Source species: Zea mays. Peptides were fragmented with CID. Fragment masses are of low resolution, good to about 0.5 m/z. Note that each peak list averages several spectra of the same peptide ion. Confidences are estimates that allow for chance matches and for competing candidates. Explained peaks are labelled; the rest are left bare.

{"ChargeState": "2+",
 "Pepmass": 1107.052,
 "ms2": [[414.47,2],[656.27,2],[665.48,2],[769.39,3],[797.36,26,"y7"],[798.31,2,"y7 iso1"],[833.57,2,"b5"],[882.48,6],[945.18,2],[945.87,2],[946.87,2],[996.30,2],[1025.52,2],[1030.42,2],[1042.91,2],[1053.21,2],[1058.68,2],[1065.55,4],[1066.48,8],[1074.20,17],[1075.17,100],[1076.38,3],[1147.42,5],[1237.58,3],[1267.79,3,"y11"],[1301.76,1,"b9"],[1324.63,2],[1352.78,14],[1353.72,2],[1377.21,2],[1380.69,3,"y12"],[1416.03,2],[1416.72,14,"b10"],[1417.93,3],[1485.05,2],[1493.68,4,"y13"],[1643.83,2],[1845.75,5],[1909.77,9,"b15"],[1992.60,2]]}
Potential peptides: {"[+229.1629]-TM[+15.9949]LELLNQLDGFSSDER": "90%"}
Modified residues: a TMT 6/10/11-plex tag on the N-terminus and oxidation on M2
Chemical formula: C91[13C]4H154N23[15N]O34S
Backbone bonds with an ion: 6 of 16
Residues whose order the peaks leave open: T1-E4, N7-L9, G11-D15, E16-R17